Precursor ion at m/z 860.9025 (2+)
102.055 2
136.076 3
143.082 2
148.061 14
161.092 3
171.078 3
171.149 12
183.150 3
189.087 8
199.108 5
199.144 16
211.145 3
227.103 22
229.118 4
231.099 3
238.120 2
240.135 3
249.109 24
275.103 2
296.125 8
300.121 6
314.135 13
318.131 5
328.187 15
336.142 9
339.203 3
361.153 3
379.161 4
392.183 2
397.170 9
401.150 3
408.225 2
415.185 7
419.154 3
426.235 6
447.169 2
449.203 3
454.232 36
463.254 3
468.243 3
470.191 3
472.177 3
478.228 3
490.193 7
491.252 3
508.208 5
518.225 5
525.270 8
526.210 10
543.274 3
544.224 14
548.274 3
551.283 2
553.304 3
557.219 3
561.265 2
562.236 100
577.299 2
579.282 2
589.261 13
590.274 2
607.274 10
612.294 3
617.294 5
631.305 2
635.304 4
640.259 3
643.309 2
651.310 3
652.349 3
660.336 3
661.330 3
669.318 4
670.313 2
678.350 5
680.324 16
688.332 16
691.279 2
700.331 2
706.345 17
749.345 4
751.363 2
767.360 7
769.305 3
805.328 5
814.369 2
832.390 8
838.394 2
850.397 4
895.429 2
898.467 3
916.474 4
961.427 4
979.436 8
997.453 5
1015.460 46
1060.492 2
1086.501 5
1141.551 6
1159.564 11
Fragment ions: 102.055: E immonium | 136.076: Y immonium | 148.061: y1 | 161.092: internal ST-CO | 171.078: internal ST-H2O | 171.149: a2 | 183.150: internal PL-CO | 189.087: internal ST | 199.108: internal EP-CO | 199.144: b2 | 211.145: internal PL | 227.103: internal EP | 229.118: internal VE | 231.099: y2-H2O | 249.109: y2 | 296.125: internal PES-H2O | 314.135: internal PES | 318.131: y3-H2O | 328.187: b3 | 336.142: y3 | 339.203: internal APLG | 379.161: internal YGSA | 392.183: internal VEY | 415.185: internal PEST | 447.169: y4-H2O | 449.203: internal VEYG | 454.232: internal PLGGE | 463.254: a4 | 491.252: b4 | 544.224: y5-H2O | 548.274: b5 | 551.283: internal PLGGEP | 562.236: y5 | 617.294: b6-H2O | 635.304: b6 | 678.350: a7 | 688.332: b7-H2O | 691.279: y6 | 706.345: b7 | 805.328: y8 | 898.467: b9-H2O | 916.474: b9 | 997.453: y10-H2O | 1015.460: y10 | 1086.501: y11 | 1141.551: b12-H2O | 1159.564: b12
First choice: VVEYGSAPLGGEPESTE (near certain)
Mass error: +3.8 ppm; Intensity explained: 69%; Backbone bonds with an ion: 12 of 16; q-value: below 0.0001; Protein match: Small ribosomal subunit protein eS6 (rps6e, Q6LXY7); Residues: 108-124; Measured neutral mass: 1719.790 Da; Order not shown by the fragments: P8-L9, P13-E14

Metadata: The study covers Nitratidesulfovibrio vulgaris str. Hildenborough and Methanococcus maripaludis S2. Peptides were produced with trypsin as the protease. Run on Orbitrap Exploris 480, fragmented with HCD.